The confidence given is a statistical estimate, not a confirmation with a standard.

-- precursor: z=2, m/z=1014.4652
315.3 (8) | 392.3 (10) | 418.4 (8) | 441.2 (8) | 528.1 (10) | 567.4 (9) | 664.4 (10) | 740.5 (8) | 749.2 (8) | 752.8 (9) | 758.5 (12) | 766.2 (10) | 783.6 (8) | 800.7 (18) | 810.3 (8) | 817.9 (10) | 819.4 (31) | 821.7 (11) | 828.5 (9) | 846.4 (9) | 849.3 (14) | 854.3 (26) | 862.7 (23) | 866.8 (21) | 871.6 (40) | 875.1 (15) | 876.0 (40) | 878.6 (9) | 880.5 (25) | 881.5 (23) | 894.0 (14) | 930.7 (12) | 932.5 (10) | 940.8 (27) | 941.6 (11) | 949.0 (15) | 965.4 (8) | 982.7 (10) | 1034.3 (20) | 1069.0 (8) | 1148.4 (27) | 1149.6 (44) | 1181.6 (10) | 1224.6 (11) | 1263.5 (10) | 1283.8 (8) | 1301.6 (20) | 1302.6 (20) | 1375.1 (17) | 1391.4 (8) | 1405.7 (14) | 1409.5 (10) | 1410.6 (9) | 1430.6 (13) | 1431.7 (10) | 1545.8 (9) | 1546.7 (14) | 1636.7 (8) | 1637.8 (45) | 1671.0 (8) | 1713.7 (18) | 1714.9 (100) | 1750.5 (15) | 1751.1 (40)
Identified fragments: 392.3 -> y3 +LME, 849.3 -> y7, 1148.4 -> y10 +PDS, 1430.6 -> y13 +PAN, 1545.8 -> y14 +D, 1713.7 -> y16 +PA, 315.3 -> b3 +NTV, 766.2 -> b8, 880.5 -> b9 +N, 1409.5 -> b14, 1636.7 -> b16 +QV, 1034.3 -> y9-NH3, 749.2 -> b8-NH3, 1263.5 -> b13-NH3, 1391.4 -> b14-H2O, 1410.6 -> b14 13C, 1431.7 -> y13 13C
Sequences that fit:
1. NTVPADPANPDSTEQVLME [probable]
Elemental formula: C84H134N22O34S; Error: +0.2 ppm; Share of listed intensity explained: 20%; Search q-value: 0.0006; Protein match: Acetyl-CoA carboxylase (cut6, P78820); Organism: Schizosaccharomyces pombe

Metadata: This one is from Schizosaccharomyces pombe OY26. The study compares proteases alternative to trypsin (elastase, AspN, GluC, chymotrypsin, proteinase K), alone or in sequential digestion with trypsin, for protein identification and sequence coverage in fission yeast whole cell lysates. The runs deposited here are replicate digests of one lysate with AspN or GluC. Sample details: strain: oy26; material: whole cell lysate; extract: in-gel digest with GluC. Protease used: Glu-C. Instrument and fragmentation method: LTQ Orbitrap Elite, CID. Expect fragment mass errors of up to 0.5 m/z.